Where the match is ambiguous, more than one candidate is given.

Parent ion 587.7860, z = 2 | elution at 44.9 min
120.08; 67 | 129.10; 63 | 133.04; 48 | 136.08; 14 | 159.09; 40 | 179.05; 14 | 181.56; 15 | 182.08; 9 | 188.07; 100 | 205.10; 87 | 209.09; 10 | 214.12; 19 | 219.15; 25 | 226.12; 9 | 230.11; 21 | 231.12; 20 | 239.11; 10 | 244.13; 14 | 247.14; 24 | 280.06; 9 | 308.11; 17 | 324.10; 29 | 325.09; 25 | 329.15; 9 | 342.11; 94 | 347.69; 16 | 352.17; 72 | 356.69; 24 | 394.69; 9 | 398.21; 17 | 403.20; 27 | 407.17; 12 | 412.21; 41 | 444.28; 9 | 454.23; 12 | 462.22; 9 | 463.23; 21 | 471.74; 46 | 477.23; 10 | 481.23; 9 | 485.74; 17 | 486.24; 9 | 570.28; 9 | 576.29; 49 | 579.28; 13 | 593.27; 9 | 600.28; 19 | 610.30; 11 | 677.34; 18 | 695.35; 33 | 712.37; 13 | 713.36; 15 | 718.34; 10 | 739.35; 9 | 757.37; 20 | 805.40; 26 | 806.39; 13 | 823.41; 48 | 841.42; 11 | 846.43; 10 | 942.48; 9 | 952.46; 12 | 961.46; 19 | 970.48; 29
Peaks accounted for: 205.10 y1 +W | 352.17 y2 +F | 846.43 y6 | 961.46 y7 +D | 481.23 y7(2+) | 214.12 b3 +GGV | 329.15 b4 +D | 695.35 b7 +KHT | 823.41 b8 +Q | 412.21 b8(2+) | 970.48 b9 +F | 485.74 b9(2+) | 462.22 y3-H2O | 576.29 b6-H2O | 677.34 b7-H2O | 805.40 b8-H2O | 806.39 b8-NH3 | 403.20 b8-H2O(2+) | 952.46 b9-H2O | 477.23 b9-NH3(2+) | 942.48 a9 | 579.28 prec-NH3(2+) | 230.11 internal TQ | 239.11 internal HT | 244.13 internal DK | 120.08 Imm-F | 159.09 Imm-W
Likeliest peptide: GGVDKHTQFW
Conf.: 0.99
Mods: none
Formula: C54H75N15O15
Calculated monoisotopic mass: 1173.5567 Da
Bonds covered: 5 of 9
Measured neutral mass: 1173.557 Da

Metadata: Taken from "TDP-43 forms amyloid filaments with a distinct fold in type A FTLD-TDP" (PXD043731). Species of origin: Homo sapiens. Proteins were proteolysed with chymotrypsin. MS/MS on Orbitrap Eclipse, fragmentation by HCD.